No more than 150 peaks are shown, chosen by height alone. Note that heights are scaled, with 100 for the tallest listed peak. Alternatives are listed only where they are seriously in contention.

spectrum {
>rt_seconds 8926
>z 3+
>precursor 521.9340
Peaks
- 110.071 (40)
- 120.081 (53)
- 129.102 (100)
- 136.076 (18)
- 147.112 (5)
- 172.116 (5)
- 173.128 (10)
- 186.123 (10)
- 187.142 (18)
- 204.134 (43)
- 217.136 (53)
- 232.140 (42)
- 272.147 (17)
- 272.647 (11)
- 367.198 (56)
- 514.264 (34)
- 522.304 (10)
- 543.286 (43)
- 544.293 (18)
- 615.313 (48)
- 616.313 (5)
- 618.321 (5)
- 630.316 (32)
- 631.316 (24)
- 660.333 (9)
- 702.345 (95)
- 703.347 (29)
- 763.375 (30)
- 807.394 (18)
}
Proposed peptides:
  MLKFENVSTFYGK 99%
Mods: none; Molecular formula: C73H110N16O20S; Theoretical neutral mass: 1562.7803 Da; Share of listed intensity explained: 67%; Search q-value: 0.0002; Precursor neutral mass: 1562.780 Da; Residues the ladder does not order: M1-L2, K3-N6
Ions assigned: imm. F (120.081), y1-18 (129.102), imm. Y (136.076), y1 (147.112), y2-18 (186.123), y2 (204.134), a2 (217.136), y3 (367.198), y4 (514.264), y5 (615.313), y5 M+1 (616.313), y11^2 (660.333), y6 (702.345), y6 M+1 (703.347), b6 (763.375)

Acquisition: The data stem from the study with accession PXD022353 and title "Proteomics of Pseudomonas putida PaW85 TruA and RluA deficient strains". The biological material was derived from Pseudomonas putida KT2440. Sample conditions: strain: PaW85 (KT2440 isogenic); material: whole cells; genotype: rluA deletion; medium: M9 glucose + casamino acids; time: mid-log phase. The sample was digested using trypsin. Measured on LTQ Orbitrap XL.